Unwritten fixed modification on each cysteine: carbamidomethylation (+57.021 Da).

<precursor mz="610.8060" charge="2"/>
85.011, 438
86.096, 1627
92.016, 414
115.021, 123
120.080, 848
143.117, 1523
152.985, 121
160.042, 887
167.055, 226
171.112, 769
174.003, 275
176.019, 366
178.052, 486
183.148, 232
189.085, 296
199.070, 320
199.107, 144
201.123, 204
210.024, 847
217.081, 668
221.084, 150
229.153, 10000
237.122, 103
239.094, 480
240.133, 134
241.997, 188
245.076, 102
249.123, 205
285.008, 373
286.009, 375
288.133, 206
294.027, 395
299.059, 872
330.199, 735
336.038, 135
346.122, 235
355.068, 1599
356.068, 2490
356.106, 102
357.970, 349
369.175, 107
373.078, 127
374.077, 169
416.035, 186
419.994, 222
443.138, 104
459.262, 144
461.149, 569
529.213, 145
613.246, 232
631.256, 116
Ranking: {"GLSEEDIFTPL": 0.60, "something else": 0.40}
Observed mass: 1219.597 Da
Fragment ions: y2 = 229.153 | Imm-L/I = 86.096 | a2 = 143.117 | Imm-F = 120.080 | b2 = 171.112 | y3 = 330.199 | int. SE = 217.081 | int. SEED = 461.149 | int. SE-H2O = 199.070 | int. SE-CO = 189.085 | int. SEE = 346.122 | b6-H2O = 613.246 | int. FT = 249.123 | int. LS = 201.123 | int. TP = 199.107 | y4-H2O = 459.262 | b3-H2O = 240.133 | b6 = 631.256 | b4-H2O = 369.175 | int. ED = 245.076

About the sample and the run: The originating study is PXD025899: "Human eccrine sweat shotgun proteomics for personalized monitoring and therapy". Derived from Homo sapiens. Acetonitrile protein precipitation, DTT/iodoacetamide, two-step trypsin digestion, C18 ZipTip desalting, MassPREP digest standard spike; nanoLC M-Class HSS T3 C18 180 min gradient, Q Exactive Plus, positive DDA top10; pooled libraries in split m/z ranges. Sample details: material: eccrine sweat; clinical group: healthy. Enzyme: trypsin. Spectrometer: Q Exactive Plus. Fragment m/z values are singly charged equivalents where a charge could be assigned, and as recorded otherwise.